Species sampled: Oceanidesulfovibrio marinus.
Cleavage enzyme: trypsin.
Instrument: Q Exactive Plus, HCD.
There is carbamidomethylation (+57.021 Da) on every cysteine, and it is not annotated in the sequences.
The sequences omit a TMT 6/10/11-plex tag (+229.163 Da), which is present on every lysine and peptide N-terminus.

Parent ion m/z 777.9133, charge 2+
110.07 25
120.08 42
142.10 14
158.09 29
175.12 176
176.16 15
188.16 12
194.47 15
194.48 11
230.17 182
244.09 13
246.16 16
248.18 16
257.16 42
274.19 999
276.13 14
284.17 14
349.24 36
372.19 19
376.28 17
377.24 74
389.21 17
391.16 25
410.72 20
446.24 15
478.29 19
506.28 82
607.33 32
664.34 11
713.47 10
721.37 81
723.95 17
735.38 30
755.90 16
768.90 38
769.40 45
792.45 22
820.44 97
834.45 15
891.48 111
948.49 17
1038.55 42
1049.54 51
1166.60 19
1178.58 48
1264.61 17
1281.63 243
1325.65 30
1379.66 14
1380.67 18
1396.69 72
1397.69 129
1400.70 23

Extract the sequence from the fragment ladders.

The neutral mass is 1553.812 Da for the 2+ precursor at m/z 777.9133.

y series read C-terminus first; origin at water plus a proton (19.018):
y1 175.12: +156.10 = R
y2 274.19: +99.07 = V
y3 389.21: +115.02 = D
y5 664.34: +275.13 = possibly F + Q
y6 735.38: +71.04 = A
y7 834.45: +99.07 = V
y8 948.49: +114.04 = N
y9 1049.54: +101.05 = T
y10 1178.58: +129.04 = E
MH+ - last y ion: 376.24 = F with the terminal +229.16

b ions: N-terminus first, starting mass one proton (1.007):
b1 377.24: +376.23 = F with the terminal +229.16
b2 506.28: +129.04 = E
b3 607.33: +101.05 = T
b4 721.37: +114.04 = N
b5 820.44: +99.07 = V
b6 891.48: +71.04 = A
b7 1038.55: +147.07 = F
b8 1166.60: +128.05 = Q
b9 1281.63: +115.03 = D
Beyond the last b ion, up to the whole peptide (MH+, less water): 255.18 = possibly R + V

The matched peptide reads FETNVAFQDVR and has a calculated mass of 1553.804 Da.

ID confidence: 99%
Fragment assignments: 274.19 is y2, 1281.63 is b9, 230.17 is whole tag, 175.12 is y1, 891.48 is b6, 820.44 is b5, 506.28 is b2, 721.37 is b4, 377.24 is b1, 1049.54 is y9, 1178.58 is y10, 769.40 is parent-NH3++, 257.16 is y2-NH3, 120.08 is imm F, 1038.55 is b7, 768.90 is parent-H2O++, 349.24 is a1, 607.33 is b3, 735.38 is y6, 158.09 is y1-NH3, 391.16 is FQD internal, 792.45 is a5, 372.19 is y3-NH3, 478.29 is a2, 1166.60 is b8, 1264.61 is b9-NH3, 389.21 is y3, 948.49 is y8, 446.24 is VAFQ internal, 834.45 is y7, 276.13 is FQ internal, 244.09 is QD internal, 664.34 is y5